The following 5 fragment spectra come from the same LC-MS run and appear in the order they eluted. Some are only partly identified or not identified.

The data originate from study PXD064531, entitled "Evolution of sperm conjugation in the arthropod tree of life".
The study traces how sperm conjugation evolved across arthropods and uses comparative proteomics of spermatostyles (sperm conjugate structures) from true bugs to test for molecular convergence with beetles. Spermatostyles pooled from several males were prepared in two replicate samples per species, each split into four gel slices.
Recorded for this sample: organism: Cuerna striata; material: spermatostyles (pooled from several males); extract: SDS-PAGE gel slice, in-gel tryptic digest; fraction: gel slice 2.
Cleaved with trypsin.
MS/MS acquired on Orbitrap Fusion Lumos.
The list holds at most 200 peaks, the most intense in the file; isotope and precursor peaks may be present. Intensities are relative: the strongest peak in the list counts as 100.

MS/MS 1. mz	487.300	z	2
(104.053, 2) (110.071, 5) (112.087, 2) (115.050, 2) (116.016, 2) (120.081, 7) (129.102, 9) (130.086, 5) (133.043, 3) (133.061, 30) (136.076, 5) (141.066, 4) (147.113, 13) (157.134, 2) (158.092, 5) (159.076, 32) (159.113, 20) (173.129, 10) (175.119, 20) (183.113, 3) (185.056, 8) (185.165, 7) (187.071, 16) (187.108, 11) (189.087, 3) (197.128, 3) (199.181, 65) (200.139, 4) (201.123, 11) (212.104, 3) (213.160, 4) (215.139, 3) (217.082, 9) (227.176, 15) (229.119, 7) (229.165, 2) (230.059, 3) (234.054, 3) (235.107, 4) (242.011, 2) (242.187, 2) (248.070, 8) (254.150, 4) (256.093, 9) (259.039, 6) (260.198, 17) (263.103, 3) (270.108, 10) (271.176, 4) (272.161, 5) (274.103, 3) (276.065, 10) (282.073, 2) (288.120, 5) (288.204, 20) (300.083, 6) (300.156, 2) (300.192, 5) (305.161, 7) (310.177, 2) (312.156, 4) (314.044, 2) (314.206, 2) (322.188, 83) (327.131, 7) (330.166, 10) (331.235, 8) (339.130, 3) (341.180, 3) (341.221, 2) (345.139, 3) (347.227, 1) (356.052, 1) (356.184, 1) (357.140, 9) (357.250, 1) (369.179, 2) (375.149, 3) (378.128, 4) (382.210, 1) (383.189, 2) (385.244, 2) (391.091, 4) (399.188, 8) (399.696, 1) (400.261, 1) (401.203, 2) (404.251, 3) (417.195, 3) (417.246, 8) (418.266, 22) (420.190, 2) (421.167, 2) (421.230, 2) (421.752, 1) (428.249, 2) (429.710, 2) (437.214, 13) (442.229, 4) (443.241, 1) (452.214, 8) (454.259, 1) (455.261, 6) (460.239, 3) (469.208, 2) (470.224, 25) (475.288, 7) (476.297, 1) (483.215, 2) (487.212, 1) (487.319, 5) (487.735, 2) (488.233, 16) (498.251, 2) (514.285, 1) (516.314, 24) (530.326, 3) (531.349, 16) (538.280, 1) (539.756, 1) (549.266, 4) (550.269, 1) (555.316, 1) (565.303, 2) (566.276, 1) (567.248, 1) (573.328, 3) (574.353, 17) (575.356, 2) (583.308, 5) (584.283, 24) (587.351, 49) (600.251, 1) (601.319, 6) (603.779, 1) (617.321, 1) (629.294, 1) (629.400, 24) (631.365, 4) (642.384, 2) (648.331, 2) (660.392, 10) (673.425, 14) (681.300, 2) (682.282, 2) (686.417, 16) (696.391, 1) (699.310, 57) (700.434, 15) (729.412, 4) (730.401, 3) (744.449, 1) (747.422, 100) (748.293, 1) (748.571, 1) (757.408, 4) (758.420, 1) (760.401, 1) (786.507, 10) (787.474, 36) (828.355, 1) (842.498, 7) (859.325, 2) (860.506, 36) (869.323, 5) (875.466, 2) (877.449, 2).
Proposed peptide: ILSEISAIK (99%)
Mods: none | Stretches of unproven order: none
Fragment matches: y1-18 at 129.102; y1-17 at 130.086; y1 at 147.113; a2 at 199.181; y4-17^2 at 201.123; b2 at 227.176; y2-18 at 242.187; int. ISA-18 at 254.150; y2 at 260.198; int. ISA at 272.161; int. LSE-18 at 312.156; b3 at 314.206; y6-17^2 at 322.188; int. LSE at 330.166; y3 at 331.235; int. ISAI at 385.244; y4-18 at 400.261; int. EISA at 401.203; int. SEIS at 417.195; y4 at 418.266; y8-18^2 at 421.752; y5 at 531.349; y6-18 at 642.384; y6 at 660.392; b7-18 at 696.391; y7-18 at 729.412; y7-17 at 730.401; y7 at 747.422; y8-18 at 842.498; y8 at 860.506
Probable co-eluting peptide: SVLVVAGSLK/2 at m/z 486.81, with b2 at 187.108; b3 at 300.192; y3 at 347.227; y4 at 404.251; y5 at 475.288; y6 at 574.353; y7 at 673.425; y8 at 786.507

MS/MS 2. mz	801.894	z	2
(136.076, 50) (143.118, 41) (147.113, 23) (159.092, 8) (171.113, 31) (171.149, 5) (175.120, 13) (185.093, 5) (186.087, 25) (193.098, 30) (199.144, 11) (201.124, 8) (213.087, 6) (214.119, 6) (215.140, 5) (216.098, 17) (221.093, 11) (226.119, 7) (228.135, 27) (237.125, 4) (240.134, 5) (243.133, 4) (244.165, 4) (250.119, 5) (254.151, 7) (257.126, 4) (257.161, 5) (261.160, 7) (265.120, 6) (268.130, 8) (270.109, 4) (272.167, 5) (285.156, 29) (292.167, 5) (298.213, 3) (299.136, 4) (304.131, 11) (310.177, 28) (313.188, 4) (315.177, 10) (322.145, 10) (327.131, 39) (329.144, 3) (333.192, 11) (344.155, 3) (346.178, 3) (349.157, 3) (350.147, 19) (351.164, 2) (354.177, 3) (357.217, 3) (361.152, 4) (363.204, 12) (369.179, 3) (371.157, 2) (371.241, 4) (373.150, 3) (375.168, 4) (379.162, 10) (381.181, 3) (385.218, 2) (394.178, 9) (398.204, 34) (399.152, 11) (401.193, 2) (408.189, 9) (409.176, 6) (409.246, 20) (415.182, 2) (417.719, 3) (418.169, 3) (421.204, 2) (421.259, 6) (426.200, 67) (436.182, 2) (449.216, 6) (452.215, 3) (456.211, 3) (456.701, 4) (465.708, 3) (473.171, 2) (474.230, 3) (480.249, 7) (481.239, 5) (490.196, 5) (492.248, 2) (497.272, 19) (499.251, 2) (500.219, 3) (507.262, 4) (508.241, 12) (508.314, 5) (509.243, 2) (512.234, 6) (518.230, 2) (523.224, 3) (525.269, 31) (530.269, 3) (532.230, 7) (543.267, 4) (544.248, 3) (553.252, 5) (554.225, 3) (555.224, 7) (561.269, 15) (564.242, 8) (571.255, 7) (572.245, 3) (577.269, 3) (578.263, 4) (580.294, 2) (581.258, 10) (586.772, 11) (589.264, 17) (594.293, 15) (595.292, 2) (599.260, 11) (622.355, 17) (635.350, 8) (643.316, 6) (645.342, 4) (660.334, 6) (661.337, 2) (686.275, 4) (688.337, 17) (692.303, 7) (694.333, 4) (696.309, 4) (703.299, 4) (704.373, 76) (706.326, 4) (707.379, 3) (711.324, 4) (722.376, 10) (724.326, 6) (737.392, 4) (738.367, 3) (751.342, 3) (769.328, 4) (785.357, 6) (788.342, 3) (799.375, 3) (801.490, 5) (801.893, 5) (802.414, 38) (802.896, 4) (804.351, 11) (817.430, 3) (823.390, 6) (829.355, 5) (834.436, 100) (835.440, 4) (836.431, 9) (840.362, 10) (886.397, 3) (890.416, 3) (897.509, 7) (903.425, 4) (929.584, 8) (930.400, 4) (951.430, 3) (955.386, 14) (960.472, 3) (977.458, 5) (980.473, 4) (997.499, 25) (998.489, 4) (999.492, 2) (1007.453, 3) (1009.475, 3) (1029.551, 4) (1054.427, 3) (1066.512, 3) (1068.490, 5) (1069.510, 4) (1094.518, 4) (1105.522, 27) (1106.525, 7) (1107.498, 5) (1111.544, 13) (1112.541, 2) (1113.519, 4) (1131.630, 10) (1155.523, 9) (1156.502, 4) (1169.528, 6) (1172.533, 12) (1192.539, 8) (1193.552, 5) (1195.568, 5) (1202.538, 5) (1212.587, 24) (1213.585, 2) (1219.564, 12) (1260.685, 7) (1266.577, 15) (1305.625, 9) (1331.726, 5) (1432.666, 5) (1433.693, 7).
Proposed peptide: NAVVNPGDEISISC(cam)K (90%)
Mods: carbamidomethylation on C14 | Stretches of unproven order: N1-A2, P6-E9, S13-C14
Fragment matches: y1 at 147.113; b2 at 186.087; a3 at 257.161; b3-17 at 268.130; b3 at 285.156; y3 at 394.178; b5-17 at 481.239; y4 at 507.262; y5-17 at 577.269; y5 at 594.293; y5 isotope at 595.292; y6 at 707.379; p^2 at 801.893; y10 at 1105.522; y10 isotope at 1106.525; y11-17 at 1202.538; y11 at 1219.564

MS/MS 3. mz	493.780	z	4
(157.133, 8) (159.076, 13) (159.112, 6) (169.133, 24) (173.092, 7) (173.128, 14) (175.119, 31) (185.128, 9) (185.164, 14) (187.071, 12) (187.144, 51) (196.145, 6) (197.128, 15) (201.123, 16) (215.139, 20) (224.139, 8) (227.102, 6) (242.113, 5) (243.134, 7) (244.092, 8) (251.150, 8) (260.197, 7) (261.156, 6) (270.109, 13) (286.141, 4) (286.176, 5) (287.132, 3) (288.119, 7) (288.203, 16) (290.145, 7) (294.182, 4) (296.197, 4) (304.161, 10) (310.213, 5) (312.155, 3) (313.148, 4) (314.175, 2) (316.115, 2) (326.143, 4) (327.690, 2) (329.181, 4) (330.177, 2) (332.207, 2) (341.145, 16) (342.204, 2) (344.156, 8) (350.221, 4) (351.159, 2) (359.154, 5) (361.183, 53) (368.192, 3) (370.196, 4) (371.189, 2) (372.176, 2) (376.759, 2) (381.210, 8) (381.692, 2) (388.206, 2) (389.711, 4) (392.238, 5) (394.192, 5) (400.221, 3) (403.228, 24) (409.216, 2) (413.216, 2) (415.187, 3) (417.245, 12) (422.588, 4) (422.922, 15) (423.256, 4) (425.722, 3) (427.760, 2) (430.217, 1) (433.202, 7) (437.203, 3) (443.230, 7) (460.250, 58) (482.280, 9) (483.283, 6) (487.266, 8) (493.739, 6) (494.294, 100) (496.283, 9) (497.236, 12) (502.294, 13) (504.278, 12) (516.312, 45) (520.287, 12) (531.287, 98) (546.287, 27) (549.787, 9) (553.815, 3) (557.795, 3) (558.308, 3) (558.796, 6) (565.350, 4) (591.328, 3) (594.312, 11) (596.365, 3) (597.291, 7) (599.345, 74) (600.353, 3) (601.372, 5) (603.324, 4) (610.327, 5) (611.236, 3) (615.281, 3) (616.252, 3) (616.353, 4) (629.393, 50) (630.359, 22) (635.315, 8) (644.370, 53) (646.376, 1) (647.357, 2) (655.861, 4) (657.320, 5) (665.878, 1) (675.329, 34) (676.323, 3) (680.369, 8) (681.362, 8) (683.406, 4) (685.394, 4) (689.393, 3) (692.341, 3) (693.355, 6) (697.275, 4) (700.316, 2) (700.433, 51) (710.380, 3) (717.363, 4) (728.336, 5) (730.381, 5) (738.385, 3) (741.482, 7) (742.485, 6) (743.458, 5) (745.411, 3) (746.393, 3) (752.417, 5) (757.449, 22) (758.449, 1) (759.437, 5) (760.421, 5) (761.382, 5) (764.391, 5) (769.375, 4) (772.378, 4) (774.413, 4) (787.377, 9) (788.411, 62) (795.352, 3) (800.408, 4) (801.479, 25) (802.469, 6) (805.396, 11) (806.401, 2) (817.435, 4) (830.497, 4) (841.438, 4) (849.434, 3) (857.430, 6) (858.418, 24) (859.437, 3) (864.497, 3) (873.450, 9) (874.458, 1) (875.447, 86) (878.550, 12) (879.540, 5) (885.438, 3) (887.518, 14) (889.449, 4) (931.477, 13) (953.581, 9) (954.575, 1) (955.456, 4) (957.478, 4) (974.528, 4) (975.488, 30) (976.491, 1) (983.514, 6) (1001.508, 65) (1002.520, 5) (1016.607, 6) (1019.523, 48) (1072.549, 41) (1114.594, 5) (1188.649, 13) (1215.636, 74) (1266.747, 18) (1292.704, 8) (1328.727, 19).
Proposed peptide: TIAGVHTHTTPVLLAVGER (99%)
Mods: none | Stretches of unproven order: T1-I2, G4-T7
Fragment matches: y1 at 175.119; a2 at 187.144; b2-18 at 197.128; b2 at 215.139; int. VGE at 286.141; b3 at 286.176; y2-17 at 287.132; y2 at 304.161; int. PVL at 310.213; y6-17^2 at 314.175; y3-17 at 344.156; y3 at 361.183; b8^2 at 409.216; y4-17 at 443.230; y4 at 460.250; y5 at 531.287; b11-18^2 at 549.787; b11^2 at 558.796; y6 at 644.370; b13-18^2 at 655.861; b7 at 680.369; y7 at 757.449; y7 isotope at 758.449; b8 at 817.435; y9 at 953.581; y9 isotope at 954.575; b10-18 at 1001.508; b10-18 isotope at 1002.520; b10 at 1019.523; b12 at 1215.636; b13 at 1328.727

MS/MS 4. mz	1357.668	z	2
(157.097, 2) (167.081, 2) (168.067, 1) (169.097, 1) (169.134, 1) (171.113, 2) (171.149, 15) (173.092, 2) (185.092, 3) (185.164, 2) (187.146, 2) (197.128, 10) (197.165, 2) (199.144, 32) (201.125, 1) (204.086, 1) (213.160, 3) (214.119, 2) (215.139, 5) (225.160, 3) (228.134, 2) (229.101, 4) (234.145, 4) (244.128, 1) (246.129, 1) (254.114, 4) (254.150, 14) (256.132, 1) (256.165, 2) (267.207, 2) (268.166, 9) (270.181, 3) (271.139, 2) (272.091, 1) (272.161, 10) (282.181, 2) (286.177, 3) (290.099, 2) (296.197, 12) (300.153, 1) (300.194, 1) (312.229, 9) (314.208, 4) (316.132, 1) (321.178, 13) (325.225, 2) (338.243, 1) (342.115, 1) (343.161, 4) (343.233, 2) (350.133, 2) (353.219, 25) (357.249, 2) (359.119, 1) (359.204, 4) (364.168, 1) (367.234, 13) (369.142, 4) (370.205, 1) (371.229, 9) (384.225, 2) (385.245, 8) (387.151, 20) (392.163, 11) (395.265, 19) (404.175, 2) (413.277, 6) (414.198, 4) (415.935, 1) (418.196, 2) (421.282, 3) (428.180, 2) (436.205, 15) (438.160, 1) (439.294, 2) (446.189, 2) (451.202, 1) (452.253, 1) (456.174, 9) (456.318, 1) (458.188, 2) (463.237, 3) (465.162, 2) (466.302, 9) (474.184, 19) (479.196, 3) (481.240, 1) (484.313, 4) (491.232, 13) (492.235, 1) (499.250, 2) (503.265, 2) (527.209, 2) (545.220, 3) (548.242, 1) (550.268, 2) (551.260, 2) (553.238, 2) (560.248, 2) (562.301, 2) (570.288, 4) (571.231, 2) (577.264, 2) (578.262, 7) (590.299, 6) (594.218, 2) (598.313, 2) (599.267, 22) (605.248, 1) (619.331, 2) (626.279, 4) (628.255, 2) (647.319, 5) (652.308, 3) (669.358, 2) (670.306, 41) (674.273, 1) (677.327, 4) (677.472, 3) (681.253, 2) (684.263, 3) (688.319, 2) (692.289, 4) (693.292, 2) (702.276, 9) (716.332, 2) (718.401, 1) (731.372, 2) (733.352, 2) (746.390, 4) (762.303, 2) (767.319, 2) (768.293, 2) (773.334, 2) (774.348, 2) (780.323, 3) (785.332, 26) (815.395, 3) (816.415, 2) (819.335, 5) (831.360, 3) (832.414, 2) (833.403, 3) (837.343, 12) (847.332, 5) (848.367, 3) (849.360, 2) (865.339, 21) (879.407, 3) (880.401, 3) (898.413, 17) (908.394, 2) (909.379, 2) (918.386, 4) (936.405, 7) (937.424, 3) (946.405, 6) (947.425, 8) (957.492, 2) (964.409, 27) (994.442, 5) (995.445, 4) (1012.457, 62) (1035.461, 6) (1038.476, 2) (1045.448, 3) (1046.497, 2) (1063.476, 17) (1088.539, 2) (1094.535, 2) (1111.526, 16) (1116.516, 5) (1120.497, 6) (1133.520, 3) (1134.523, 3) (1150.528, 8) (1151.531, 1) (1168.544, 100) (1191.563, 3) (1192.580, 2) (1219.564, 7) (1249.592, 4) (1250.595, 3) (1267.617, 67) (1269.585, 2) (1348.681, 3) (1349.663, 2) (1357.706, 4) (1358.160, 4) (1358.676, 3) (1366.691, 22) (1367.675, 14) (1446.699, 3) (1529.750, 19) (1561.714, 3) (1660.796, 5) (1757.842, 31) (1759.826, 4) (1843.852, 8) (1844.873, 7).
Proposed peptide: VVITAPSSDSPMYVVGVNLDAYDSSK (99%)
Mods: none | Stretches of unproven order: P6-S10, S25-K26
Fragment matches: int. VG at 157.097; int. PS-18 at 167.081; int. AP at 169.097; a2 at 171.149; int. TA at 173.092; int. PS at 185.092; int. VI-28 at 185.164; int. IT-28 at 187.146; int. IT-18 at 197.128; b2 at 199.144; int. VI at 213.160; int. VN at 214.119; int. IT at 215.139; int. NL at 228.134; int. PM at 229.101; y2 at 234.145; int. VVG at 256.165; int. ITA-18 at 268.166; int. GVN at 271.139; int. ITA at 286.177; int. SSD at 290.099; int. VIT-18 at 296.197; b3 at 312.229; int. VIT at 314.208; int. SPM at 316.132; y3 at 321.178; int. NLD at 343.161; int. DAY at 350.133; int. GVNL at 384.225; int. VITA at 385.245; int. PSSD at 387.151; int. PMY at 392.163; b4-18 at 395.265; b4 at 413.277; int. NLDA at 414.198; y4-18 at 418.196; y4 at 436.205; a5 at 456.318; int. DAYD at 465.162; b5-18 at 466.302; int. PSSDS at 474.184; int. SPMY at 479.196; b5 at 484.313; int. PMYV at 491.232; int. PMYV isotope at 492.235; int. PMYVV at 590.299; y5 at 599.267; int. PMYVVG at 647.319; y6 at 670.306; y7-18 at 767.319; y7 at 785.332; y8-18 at 880.401; y8 at 898.413; b10 at 957.492; y9-18 at 994.442; y9-18 isotope at 995.445; y9 at 1012.457; y10 at 1111.526; y11-18 at 1150.528; y11-18 isotope at 1151.531; y11 at 1168.544; y12 at 1267.617; y13-17 at 1349.663; y13 at 1366.691; y14 at 1529.750; y15 at 1660.796; y16 at 1757.842

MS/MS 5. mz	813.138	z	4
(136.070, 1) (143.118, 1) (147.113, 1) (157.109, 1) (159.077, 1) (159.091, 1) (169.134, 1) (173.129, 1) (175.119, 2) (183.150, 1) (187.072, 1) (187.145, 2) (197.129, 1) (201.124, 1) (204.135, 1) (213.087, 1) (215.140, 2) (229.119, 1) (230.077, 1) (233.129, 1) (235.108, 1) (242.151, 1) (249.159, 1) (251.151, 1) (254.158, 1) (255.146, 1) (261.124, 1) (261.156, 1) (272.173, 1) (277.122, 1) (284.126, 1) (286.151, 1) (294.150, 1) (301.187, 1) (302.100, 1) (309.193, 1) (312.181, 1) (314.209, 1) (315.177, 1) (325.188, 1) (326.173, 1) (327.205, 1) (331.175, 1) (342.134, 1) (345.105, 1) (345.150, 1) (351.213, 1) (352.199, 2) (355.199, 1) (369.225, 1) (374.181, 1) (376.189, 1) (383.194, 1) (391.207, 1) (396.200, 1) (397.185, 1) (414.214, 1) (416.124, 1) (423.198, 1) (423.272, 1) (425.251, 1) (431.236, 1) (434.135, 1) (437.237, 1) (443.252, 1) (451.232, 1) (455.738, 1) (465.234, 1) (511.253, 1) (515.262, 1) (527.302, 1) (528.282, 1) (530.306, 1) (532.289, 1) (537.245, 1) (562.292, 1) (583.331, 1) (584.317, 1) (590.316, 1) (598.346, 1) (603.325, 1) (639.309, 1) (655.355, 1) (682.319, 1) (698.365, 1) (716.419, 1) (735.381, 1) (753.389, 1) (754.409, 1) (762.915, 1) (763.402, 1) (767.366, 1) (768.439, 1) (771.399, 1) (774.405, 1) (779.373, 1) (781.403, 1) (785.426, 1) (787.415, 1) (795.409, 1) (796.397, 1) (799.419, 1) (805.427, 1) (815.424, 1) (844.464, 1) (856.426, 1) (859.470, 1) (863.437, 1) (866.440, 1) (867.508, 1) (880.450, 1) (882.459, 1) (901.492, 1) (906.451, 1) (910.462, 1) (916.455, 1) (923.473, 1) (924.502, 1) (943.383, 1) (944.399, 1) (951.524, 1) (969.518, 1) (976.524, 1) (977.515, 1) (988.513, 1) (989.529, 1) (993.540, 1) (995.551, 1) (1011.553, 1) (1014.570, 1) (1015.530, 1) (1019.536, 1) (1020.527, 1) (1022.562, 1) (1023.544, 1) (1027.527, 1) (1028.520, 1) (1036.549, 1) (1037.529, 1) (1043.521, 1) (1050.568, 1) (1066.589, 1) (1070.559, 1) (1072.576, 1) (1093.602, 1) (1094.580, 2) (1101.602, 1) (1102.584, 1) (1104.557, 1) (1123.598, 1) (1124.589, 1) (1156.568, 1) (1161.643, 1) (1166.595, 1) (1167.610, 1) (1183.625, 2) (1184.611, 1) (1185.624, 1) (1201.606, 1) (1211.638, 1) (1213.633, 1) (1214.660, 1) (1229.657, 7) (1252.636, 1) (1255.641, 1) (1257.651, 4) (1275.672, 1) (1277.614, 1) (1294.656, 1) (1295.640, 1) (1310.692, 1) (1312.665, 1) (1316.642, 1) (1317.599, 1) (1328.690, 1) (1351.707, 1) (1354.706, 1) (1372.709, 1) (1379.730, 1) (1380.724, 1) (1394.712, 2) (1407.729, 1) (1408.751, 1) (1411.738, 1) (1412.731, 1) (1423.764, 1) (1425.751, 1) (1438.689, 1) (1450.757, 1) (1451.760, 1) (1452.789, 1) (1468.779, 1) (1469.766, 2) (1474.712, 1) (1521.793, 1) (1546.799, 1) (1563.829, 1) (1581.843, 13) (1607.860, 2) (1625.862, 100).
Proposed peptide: YLHIAGLVGSIDNDFC(cam)GTDMTIGTDSALHR (60%); or other (40%)
Fragment matches: y1-18 at 157.109; y1 at 175.119; a2 at 249.159; b4-18^2 at 255.146; y8^3 at 286.151; y2 at 312.181; y7-18^2 at 391.207; b3-18 at 396.200; b3 at 414.214; b8-18^2 at 425.251; b4 at 527.302; y5 at 583.331; b5 at 598.346; b6 at 655.355; y6 at 698.365; b7 at 768.439; y7-18 at 781.403; y7 at 799.419; y8 at 856.426; b8 at 867.508; y9 at 969.518; b10-18 at 993.540; b10 at 1011.553; y10 at 1070.559; y11 at 1201.606; y12 at 1316.642; y25-18^2 at 1317.599; b14-18 at 1450.757; b14-18 isotope at 1451.760; y14 at 1474.712